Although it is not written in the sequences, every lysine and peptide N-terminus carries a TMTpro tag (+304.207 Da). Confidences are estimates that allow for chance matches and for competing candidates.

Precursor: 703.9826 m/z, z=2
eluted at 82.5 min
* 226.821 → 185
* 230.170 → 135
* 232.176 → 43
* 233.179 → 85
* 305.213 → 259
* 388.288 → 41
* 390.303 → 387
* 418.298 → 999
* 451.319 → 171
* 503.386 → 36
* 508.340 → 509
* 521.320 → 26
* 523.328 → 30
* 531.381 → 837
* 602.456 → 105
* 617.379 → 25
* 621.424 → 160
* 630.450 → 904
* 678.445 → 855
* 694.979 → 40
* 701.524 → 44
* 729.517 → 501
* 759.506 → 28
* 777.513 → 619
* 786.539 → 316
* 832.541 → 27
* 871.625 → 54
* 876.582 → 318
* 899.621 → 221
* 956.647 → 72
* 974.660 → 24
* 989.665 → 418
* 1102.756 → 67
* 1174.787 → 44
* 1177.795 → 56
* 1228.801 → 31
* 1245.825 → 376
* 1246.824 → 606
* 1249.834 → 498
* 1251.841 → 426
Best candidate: ILVVGLGK, confident, 99%
Calculated monoisotopic mass: 1405.9518 Da
Precursor mass error: -0.8 ppm
Share of listed intensity explained: 74%
Backbone bonds with an ion: 7 of 7
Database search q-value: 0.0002
Protein's organism: Bdellovibrio bacteriovorus
Neutral mass: 1405.951 Da
Assignments: y1 (451.32) | y2 (508.34) | y3 (621.42) | y4 (678.45) | y5 (777.51) | y6 (876.58) | y7 (989.67) | b1 (418.30) | b2 (531.38) | b3 (630.45) | b4 (729.52) | b5 (786.54) | b6 (899.62) | b7 (956.65) | a1 (390.30) | a2 (503.39) | a3 (602.46) | a4 (701.52) | a6 (871.63) | precursor-H2O++ (694.98) | cleaved tag (305.21)

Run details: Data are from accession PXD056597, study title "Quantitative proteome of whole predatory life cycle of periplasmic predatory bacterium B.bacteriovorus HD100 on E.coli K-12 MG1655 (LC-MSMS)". Organism(s): Bdellovibrio bacteriovorus HD100. Protease: trypsin. The instrument used was Orbitrap Fusion Lumos.